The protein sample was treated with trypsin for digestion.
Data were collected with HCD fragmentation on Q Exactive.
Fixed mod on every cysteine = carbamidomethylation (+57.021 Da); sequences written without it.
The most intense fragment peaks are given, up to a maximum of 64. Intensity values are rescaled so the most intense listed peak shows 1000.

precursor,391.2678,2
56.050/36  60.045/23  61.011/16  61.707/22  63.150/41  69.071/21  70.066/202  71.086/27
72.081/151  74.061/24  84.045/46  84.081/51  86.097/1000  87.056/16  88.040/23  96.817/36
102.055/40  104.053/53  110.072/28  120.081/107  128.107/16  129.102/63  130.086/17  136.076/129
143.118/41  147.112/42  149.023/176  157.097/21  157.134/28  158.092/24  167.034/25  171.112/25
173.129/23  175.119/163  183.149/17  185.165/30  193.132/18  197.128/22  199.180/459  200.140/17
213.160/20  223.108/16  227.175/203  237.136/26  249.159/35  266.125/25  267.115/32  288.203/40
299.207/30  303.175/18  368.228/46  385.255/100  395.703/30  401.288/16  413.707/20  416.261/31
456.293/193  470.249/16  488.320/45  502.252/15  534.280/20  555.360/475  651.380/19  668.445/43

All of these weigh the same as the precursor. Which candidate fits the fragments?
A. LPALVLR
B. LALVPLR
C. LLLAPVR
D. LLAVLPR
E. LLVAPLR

Answer: E, LLVAPLR. Matches (b and y ions) = 3 for A, 5 for B, 4 for C, 5 for D and 7 for E.

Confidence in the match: 99%
Assignments: 70.066 is immonium P, 72.081 is immonium V, 86.097 is immonium L/I, 143.118 is internal-VA-CO, 158.092 is y(1)-NH3, 171.112 is internal-VA, 175.119 is y(1), 185.165 is internal-LV-CO, 199.180 is a(2), 213.160 is internal-LV, 227.175 is b(2), 288.203 is y(2), 368.228 is y(3)-NH3, 385.255 is y(3), 456.293 is y(4), 555.360 is y(5), 668.445 is y(6)